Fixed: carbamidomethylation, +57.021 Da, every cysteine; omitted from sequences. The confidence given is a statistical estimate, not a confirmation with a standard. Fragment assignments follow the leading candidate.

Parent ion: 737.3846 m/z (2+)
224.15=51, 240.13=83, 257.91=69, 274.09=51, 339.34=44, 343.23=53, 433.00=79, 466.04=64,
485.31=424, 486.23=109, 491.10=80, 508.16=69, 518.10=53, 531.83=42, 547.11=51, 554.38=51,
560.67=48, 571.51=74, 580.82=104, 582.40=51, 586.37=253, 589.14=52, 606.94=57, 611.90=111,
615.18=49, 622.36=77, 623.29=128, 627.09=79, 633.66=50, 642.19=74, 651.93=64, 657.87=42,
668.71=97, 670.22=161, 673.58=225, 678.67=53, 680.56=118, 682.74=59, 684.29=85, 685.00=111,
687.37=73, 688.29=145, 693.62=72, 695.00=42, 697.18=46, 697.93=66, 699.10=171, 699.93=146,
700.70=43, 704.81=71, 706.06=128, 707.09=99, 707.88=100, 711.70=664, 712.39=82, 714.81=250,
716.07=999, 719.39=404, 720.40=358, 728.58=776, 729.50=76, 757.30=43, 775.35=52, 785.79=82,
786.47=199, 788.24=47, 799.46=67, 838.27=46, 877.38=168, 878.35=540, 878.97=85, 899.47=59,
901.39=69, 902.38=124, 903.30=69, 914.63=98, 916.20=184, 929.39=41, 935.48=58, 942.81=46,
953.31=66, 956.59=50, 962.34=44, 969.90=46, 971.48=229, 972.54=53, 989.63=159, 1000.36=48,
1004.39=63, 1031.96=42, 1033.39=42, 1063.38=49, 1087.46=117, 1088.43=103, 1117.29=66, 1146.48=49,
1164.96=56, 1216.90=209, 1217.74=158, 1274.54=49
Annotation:
- b2-H2O, 240.13
- y4, 485.31
- y4 iso1, 486.23
- y5, 586.37
- b6-H2O, 670.22
- b6, 688.29
- p-H2O^2, 728.58
- b7-H2O, 757.30
- b7, 775.35
- y7, 786.47
- y8, 901.39
- b9-H2O, 971.48
- b9, 989.63
- y10, 1087.46
Likeliest peptide: EKEDADSLTPQLK
How sure: 0.50
Next best: EKEDADSLTPQIK - 0.50
Leucine and isoleucine cannot be told apart here.
Observed mass: 1472.755 Da

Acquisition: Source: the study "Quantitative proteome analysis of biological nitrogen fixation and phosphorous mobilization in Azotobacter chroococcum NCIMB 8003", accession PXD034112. Sample details: organism: Azotobacter chroococcum; strain: NCIMB 8003; material: cells. Digested with trypsin. Fragmentation: CID; instrument: Orbitrap Fusion. Low-resolution MS/MS; allow 0.5 m/z on fragment masses.